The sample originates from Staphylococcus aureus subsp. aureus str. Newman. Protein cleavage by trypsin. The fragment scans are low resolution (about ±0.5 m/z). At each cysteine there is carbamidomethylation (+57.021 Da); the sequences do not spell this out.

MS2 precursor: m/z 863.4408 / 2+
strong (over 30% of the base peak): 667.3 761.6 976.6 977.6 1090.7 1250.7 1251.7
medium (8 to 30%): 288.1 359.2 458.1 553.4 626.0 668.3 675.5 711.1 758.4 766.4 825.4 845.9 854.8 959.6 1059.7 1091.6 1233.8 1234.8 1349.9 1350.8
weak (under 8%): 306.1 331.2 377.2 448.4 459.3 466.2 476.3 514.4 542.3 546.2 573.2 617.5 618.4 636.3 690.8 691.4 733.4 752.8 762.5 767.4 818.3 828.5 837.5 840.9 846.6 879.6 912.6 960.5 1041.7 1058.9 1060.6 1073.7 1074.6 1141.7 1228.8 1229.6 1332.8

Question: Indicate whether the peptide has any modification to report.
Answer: Nope.

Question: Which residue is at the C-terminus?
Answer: The residue is arginine (R).

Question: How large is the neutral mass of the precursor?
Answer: The m/z less the proton mass (1.00728), all multiplied by 2, is 1724.867 Da.

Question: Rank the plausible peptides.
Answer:
* GFTAVCNPLVNSYKR 99%

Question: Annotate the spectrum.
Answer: 553.4 = y4; 667.3 = y5; 766.4 = y6; 879.6 = y7; 976.6 = y8; 1090.7 = y9; 1250.7 = y10; 626.0 = y10^2+; 1349.9 = y11; 675.5 = y11^2+; 711.1 = y12^2+; 761.6 = y13^2+; 306.1 = b3; 377.2 = b4; 476.3 = b5; 636.3 = b6; 960.5 = b9; 1059.7 = b10; 959.6 = y8-NH3; 1073.7 = y9-NH3; 1332.8 = y11-NH3; 288.1 = b3-H2O; 359.2 = b4-H2O; 618.4 = b6-H2O; 733.4 = b7-NH3; 1041.7 = b10-H2O; 854.8 = precursor-H2O^2+; 668.3 = y5 iso1; 767.4 = y6 iso1; 977.6 = y8 iso1; 1060.6 = b10 iso1; 1091.6 = y9 iso1; 1251.7 = y10 iso1; 1350.8 = y11 iso1

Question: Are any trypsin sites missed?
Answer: 1 (after K14).

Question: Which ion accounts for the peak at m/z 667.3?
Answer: The ion y5 gives the peak at m/z 667.3; it corresponds to the last 5 residues (NSYKR), charge 1+.

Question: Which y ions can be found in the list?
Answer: y4, y5, y6, y7, y8, y9, y10, y11, y12 and y13.

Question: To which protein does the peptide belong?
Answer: Glutamine synthetase (glnA, P0A040), residues 286 to 300 (not unique: other genes encoding it, 1).